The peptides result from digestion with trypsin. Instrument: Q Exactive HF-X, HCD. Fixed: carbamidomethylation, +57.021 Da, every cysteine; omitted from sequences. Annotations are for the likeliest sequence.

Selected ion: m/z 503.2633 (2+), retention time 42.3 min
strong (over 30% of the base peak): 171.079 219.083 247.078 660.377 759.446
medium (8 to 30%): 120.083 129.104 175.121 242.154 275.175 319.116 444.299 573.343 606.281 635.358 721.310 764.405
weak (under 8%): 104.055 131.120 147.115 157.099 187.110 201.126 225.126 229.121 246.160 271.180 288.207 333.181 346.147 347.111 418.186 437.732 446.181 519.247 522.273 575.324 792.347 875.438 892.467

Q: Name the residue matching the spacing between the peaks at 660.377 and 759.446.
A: The gap amounts to 99.069; the matching residue is valine (V) at residue mass 99.068.

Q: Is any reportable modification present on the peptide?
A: No reportable modification.

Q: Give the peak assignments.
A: 104.055 [imm. M], 129.104 [internal-GV-CO], 157.099 [internal-GV], 175.121 [y1], 187.110 [internal-VS], 219.083 [a2], 247.078 [b2], 271.180 [y2-NH3], 288.207 [y2], 346.147 [b3], 444.299 [y4], 573.343 [y5], 660.377 [y6], 759.446 [y7]

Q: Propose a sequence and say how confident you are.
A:
  DMVSEGVLR (99%)

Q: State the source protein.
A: Putative transcriptional regulator (MarR family) (BTBSAS_280001, A0A1D2LNV3, Brochothrix thermosphacta), residues 76 to 84.

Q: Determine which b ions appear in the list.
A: b2 and b3.